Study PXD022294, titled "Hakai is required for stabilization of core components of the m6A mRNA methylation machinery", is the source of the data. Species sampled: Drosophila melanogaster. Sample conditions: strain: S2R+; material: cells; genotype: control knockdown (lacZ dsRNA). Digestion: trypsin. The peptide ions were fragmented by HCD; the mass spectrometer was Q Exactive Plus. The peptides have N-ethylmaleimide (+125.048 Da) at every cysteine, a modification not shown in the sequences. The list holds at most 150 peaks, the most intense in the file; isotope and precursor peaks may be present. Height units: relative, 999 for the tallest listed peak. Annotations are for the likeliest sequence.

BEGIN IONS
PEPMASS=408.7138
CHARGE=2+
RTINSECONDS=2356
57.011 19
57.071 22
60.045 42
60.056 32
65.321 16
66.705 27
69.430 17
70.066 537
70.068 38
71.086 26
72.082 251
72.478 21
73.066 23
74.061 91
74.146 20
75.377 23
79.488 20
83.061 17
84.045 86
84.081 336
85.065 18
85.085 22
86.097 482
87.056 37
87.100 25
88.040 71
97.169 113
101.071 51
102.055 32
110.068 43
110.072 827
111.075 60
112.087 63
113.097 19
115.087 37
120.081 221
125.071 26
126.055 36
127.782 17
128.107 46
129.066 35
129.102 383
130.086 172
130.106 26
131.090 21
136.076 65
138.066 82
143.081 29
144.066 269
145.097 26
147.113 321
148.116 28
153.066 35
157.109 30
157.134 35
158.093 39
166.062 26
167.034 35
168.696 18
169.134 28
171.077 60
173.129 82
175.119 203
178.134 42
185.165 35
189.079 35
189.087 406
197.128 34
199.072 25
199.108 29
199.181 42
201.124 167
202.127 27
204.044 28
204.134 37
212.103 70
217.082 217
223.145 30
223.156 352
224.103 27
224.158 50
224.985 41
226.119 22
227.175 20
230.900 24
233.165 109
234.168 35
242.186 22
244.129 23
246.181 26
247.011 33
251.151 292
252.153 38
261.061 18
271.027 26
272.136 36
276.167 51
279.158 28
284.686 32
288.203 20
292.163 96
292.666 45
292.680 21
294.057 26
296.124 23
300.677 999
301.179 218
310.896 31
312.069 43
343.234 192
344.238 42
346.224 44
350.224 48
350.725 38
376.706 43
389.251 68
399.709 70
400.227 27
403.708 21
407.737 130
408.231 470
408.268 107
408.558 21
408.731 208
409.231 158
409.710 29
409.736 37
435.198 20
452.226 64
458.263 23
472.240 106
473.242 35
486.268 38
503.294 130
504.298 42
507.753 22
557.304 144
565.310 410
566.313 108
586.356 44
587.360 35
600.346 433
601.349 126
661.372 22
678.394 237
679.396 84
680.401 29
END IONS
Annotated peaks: imm. P = 70.07, imm. T = 74.06, imm. L/I = 86.10, imm. N = 87.06, imm. L/I isotope = 87.10, a1 = 88.04, imm. R-NH3 = 112.09, y1-H2O = 157.11, y1-NH3 = 158.09, y1 = 175.12, a2 = 189.09, b2-H2O = 199.07, b2 = 217.08, y2 = 276.17, y5-NH3(2+) = 292.16, y5-NH3(2+) isotope = 292.67, b3-H2O = 296.12, y5(2+) = 300.68, y5(2+) isotope = 301.18, y3 = 389.25, precursor-H2O(2+) = 399.71, y4-NH3 = 486.27, y4 = 503.29, y4 isotope = 504.30, y5 = 600.35, y5 isotope = 601.35
Call: DTPNLTR
Probability correct: 95%
Chemical formula: C33H57N11O13; Matched intensity: 33%; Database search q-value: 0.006; Protein: Phosphoribosylformylglycinamidine synthase (Pfas, P35421); Position in protein: 887-893
Probable second peptide in the scan: DLKDPVK/2 at m/z 407.74, with y1 = 147.11, y2 = 246.18, y3 = 343.23, y4 = 458.26, b4 = 472.24, y5 = 586.36